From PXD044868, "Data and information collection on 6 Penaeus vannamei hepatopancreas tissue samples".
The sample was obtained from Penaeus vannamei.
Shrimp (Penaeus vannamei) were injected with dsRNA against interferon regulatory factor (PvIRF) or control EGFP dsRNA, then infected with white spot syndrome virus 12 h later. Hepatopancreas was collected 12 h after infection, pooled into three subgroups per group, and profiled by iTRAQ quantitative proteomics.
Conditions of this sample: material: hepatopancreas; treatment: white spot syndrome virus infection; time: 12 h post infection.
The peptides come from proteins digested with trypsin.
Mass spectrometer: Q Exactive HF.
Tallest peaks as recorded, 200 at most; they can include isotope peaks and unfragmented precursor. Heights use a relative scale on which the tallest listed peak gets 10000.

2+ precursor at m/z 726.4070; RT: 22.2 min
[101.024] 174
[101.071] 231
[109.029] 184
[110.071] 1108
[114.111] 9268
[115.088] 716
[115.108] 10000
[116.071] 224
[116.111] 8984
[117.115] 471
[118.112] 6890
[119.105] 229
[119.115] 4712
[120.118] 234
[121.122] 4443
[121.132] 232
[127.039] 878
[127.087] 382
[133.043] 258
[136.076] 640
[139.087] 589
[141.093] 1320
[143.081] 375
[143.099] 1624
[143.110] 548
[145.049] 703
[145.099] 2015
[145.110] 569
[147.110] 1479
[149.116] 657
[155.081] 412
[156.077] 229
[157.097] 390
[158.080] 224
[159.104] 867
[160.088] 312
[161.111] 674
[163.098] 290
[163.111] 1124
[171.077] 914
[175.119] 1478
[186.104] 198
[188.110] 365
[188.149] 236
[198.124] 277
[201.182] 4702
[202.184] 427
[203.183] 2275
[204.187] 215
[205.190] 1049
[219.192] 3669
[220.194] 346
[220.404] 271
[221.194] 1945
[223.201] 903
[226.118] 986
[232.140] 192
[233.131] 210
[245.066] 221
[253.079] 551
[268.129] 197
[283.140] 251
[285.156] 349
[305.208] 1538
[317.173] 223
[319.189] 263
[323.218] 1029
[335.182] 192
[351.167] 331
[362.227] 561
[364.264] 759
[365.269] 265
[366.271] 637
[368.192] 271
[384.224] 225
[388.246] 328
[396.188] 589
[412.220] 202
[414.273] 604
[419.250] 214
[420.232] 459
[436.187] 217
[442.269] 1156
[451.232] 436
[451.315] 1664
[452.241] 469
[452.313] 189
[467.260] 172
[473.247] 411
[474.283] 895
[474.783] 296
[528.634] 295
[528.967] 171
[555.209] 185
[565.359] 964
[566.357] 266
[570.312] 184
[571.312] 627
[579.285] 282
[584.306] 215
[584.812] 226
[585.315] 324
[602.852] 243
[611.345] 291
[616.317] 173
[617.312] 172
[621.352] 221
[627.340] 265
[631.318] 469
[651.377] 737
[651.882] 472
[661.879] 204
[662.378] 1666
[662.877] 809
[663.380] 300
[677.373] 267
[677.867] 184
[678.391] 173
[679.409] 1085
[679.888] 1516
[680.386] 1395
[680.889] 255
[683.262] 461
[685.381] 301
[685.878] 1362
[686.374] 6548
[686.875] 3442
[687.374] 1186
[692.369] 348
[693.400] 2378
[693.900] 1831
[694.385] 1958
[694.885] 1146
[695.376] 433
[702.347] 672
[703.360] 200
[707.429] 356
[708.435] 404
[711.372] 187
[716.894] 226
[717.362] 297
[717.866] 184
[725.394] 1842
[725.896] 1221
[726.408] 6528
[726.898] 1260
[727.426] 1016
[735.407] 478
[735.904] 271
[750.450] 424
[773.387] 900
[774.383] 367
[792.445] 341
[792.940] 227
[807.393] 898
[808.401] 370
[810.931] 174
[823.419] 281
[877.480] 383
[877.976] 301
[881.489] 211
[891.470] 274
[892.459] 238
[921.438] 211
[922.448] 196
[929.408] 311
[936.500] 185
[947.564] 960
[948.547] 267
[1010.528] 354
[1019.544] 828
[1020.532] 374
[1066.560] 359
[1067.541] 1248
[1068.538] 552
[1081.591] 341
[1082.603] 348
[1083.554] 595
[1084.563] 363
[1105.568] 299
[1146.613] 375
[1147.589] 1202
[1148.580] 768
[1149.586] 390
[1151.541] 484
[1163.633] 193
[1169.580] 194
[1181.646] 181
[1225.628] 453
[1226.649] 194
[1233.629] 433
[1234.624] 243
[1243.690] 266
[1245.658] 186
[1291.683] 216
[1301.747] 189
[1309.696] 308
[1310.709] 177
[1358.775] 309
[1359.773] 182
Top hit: [+304.2054]-HEMAPMK[+304.2054]
Confidence in the match: highly likely, 90%
Lower-ranked matches: n/a
PTMs: an iTRAQ 8-plex tag on the N-terminus and an iTRAQ 8-plex tag on K7
Calculated monoisotopic mass: 1450.7886 Da
Mass error: +7.5 ppm
Share of listed intensity explained: 34%
Cleavages seen: 5 of 6
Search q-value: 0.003
Observed mass: 1450.799 Da
Residues the ladder does not order: P5-M6
Assignments:
  110.071 imm(H)
  114.111 reporter
  115.108 reporter
  116.111 reporter
  117.115 reporter
  118.112 reporter
  119.105 reporter
  119.115 reporter
  120.118 reporter
  121.122 reporter
  305.208 intact tag
  414.273 a1
  442.269 b1
  451.315 y1
  571.312 b2
  662.378 y3-NH3
  663.380 y3-NH3 iso1
  679.409 y3
  702.347 b3
  750.450 y4
  773.387 b4
  774.383 b4 iso1
  881.489 y5
  1010.528 y6